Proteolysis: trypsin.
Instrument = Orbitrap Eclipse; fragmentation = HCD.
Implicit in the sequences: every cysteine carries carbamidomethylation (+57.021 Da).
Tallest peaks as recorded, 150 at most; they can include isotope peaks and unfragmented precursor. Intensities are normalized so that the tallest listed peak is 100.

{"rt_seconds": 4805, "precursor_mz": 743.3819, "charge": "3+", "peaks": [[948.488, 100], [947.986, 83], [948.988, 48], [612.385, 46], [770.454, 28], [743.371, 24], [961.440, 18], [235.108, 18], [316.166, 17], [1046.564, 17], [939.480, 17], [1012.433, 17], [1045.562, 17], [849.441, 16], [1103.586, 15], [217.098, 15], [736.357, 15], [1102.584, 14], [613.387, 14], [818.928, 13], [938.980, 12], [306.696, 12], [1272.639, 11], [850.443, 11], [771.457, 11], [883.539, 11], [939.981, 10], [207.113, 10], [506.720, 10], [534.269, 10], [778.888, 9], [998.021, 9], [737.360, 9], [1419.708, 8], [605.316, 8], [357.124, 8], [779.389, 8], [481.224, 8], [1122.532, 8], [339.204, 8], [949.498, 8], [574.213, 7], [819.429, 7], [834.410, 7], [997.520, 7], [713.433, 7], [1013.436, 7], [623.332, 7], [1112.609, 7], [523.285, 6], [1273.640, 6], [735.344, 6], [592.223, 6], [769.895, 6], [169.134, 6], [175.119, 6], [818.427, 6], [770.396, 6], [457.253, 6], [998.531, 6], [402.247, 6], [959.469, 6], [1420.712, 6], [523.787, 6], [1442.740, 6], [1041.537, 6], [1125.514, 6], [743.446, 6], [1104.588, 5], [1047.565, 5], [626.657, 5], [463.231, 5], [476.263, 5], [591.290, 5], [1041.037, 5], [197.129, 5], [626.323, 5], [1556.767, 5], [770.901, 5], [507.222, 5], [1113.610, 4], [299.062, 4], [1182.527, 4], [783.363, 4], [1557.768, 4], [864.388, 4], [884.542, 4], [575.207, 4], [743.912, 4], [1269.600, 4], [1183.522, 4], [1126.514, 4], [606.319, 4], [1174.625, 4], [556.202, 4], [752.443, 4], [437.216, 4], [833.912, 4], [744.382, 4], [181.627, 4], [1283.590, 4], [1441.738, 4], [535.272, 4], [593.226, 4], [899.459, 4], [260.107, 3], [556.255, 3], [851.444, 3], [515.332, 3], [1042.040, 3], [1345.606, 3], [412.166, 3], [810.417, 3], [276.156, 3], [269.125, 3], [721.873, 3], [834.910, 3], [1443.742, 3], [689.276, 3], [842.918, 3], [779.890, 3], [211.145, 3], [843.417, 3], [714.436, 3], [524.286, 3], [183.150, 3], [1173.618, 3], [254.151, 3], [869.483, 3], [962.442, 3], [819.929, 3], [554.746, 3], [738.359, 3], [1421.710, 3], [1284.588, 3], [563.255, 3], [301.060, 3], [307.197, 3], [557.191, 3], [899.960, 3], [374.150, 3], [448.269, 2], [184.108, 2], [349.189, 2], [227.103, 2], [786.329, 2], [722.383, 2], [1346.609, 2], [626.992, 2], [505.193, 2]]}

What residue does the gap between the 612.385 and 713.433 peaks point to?
With a residue mass of 101.048, threonine (T) matches the gap of 101.048.

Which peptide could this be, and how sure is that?
FSVPLQHFCGGDLGTPIQVR - 0.99

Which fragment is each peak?
169.134 = internal VP-CO; 175.119 = y1; 183.150 = internal PL-CO; 197.129 = internal VP; 207.113 = a2; 211.145 = internal PL; 217.098 = b2-H2O; 235.108 = b2; 306.696 = y5++; 307.197 = y5++ M+1; 316.166 = b3-H2O; 339.204 = internal PLQ; 402.247 = y3; 476.263 = internal PLQH; 515.332 = y4; 612.385 = y5; 613.387 = y5 M+1; 623.332 = internal PLQHF; 713.433 = y6; 714.436 = y6 M+1; 752.443 = y7-H2O; 770.454 = y7; 771.457 = y7 M+1; 778.888 = y14++; 779.389 = y14++ M+1; 779.890 = y14++ M+2; 783.363 = internal PLQHFC; 833.912 = y15-H2O++; 834.410 = y15-NH3++; 834.910 = y15-NH3++ M+1; 842.918 = y15++; 843.417 = y15++ M+1; 883.539 = y8; 884.542 = y8 M+1; 899.459 = y16++; 899.960 = y16++ M+1; 938.980 = y17-H2O++; 939.480 = b8-NH3; 947.986 = y17++; 948.488 = y17++ M+1; 948.988 = y17++ M+2; 949.498 = y17++ M+3; 997.520 = y18++; 998.021 = y18++ M+1; 998.531 = y18++ M+2; 1041.037 = y19++; 1041.537 = y19++ M+1; 1042.040 = y19++ M+2; 1112.609 = y11; 1113.610 = y11 M+1; 1272.639 = y12; 1273.640 = y12 M+1; 1345.606 = b12; 1346.609 = b12 M+1; 1419.708 = y13; 1420.712 = y13 M+1; 1421.710 = y13 M+2; 1556.767 = y14; 1557.768 = y14 M+1
Likely interfering peptide: QMNMSPPPGNAGPVIMSLEEK (3+, m/z 743.03): 260.107 = b2; 276.156 = y2; 374.150 = b3; 505.193 = b4; 592.223 = b5; 605.316 = y5; 689.276 = b6; 736.357 = y6; 786.329 = b7; 849.441 = y7; 1045.562 = y9; 1102.584 = y10; 1173.618 = y11; 1441.738 = y14